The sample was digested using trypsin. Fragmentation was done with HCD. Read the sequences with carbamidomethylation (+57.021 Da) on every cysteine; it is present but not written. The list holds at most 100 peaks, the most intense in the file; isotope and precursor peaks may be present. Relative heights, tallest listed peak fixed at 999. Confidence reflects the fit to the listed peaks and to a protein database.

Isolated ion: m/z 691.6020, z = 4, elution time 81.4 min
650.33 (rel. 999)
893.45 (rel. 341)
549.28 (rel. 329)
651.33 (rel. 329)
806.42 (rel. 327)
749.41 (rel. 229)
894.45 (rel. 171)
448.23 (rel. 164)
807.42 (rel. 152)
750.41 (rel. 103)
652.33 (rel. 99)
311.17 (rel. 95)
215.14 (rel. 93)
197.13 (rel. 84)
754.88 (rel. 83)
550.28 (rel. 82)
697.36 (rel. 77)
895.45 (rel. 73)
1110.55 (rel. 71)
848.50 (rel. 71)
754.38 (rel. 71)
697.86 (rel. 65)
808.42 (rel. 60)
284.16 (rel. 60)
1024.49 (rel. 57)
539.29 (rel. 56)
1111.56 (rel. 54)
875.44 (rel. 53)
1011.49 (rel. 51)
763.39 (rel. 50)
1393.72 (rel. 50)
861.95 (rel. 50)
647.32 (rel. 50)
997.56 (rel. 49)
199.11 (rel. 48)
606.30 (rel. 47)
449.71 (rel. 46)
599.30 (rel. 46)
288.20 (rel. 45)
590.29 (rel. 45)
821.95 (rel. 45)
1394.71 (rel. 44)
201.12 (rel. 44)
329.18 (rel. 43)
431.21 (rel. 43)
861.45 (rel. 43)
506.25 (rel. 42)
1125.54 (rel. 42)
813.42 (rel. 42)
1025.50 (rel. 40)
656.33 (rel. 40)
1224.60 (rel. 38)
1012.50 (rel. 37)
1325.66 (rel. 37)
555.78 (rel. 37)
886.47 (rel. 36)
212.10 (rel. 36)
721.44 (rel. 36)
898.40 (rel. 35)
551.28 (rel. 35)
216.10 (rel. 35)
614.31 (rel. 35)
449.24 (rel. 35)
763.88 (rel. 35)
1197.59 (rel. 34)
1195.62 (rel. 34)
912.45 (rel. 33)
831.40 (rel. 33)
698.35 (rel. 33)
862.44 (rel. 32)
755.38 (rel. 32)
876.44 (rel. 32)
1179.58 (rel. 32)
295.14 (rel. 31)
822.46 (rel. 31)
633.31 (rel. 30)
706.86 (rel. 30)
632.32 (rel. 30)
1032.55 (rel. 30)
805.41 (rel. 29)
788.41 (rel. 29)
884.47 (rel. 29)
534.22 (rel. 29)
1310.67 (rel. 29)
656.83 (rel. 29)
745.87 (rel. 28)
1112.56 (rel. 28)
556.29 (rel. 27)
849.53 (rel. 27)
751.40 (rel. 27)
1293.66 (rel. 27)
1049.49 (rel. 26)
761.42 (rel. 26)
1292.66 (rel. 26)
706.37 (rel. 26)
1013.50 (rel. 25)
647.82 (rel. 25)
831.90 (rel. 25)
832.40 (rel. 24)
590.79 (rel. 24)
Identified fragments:
| m/z | ion |
|---|---|
| 288.20 | y2 |
| 448.23 | y3 |
| 549.28 | y4 |
| 650.33 | y5 |
| 749.41 | y6 |
| 806.42 | y7 |
| 893.45 | y8 |
| 1024.49 | y9 |
| 1125.54 | y10 |
| 1325.66 | y12 |
| 215.14 | b2 |
| 329.18 | b3 |
| 763.39 | b14(2+) |
| 431.21 | y3-NH3 |
| 632.32 | y5-H2O |
| 633.31 | y5-NH3 |
| 788.41 | y7-H2O |
| 875.44 | y8-H2O |
| 1110.55 | y20-NH3(2+) |
| 197.13 | b2-H2O |
| 311.17 | b3-H2O |
| 754.38 | b14-H2O(2+) |
| 754.88 | b14-NH3(2+) |
| 861.45 | b16-H2O(2+) |
| 861.95 | b16-NH3(2+) |
| 199.11 | int. PT |
| 201.12 | int. SL |
| 212.10 | int. NP |
| 216.10 | int. TN |
| 534.22 | int. PTYGD |
| 449.24 | y3 M+1 |
| 550.28 | y4 M+1 |
| 551.28 | y4 M+2 |
| 651.33 | y5 M+1 |
| 652.33 | y5 M+2 |
| 750.41 | y6 M+1 |
| 755.38 | b14-NH3(2+) M+1 |
| 807.42 | y7 M+1 |
| 808.42 | y7 M+2 |
| 862.44 | b16-NH3(2+) M+1 |
| 876.44 | y8-H2O M+1 |
| 894.45 | y8 M+1 |
| 895.45 | y8 M+2 |
| 1025.50 | y9 M+1 |
Peptide matches:
  LTNPTYGDLNHLVSLTMSGVTTCLR	99%
Chemical formula: C118H195N33O39S2; Bond coverage: 13 of 24; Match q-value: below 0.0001; Measured neutral mass: 2762.379 Da